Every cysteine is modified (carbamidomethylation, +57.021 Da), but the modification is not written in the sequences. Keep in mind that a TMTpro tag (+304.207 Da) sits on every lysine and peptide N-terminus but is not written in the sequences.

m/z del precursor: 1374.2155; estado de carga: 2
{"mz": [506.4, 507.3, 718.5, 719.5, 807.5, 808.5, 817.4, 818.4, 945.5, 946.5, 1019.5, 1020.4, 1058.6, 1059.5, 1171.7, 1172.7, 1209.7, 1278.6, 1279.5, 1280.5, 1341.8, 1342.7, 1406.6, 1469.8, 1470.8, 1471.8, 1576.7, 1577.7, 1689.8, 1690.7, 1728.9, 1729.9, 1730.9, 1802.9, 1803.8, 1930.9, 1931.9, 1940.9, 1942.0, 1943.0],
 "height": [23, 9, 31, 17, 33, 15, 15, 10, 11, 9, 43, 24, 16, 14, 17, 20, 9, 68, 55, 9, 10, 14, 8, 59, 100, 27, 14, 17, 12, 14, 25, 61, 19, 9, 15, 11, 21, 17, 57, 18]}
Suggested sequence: GATGSEPDSGDGAGILLQVPDAFLR
How sure: 90%
Calculated mass: 2746.4098 Da | Precursor error: +2.4 ppm | Explained intensity: 59% | Bonds covered: 9 of 24 | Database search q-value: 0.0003
Fragment assignments:
  718.5 y6
  817.4 y7
  945.5 y8
  1058.6 y9
  1171.7 y10
  1341.8 y12
  1469.8 y14
  1728.9 y17
  1940.9 y19
  807.5 b6
  1019.5 b8
  1278.6 b11
  1406.6 b13
  1576.7 b15
  1689.8 b16
  1802.9 b17
  1930.9 b18
  506.4 a3 or y4
  719.5 y6 isotope
  808.5 b6 isotope
  818.4 y7 isotope
  1020.4 b8 isotope
  1279.5 b11 isotope
  1577.7 b15 isotope
  1690.7 b16 isotope

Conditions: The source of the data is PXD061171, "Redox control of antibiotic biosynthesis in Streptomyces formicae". The sample comes from Streptomyces formicae. The digesting enzyme was trypsin. Run on Orbitrap Eclipse, fragmented with CID. Fragment tolerance: 0.5 m/z.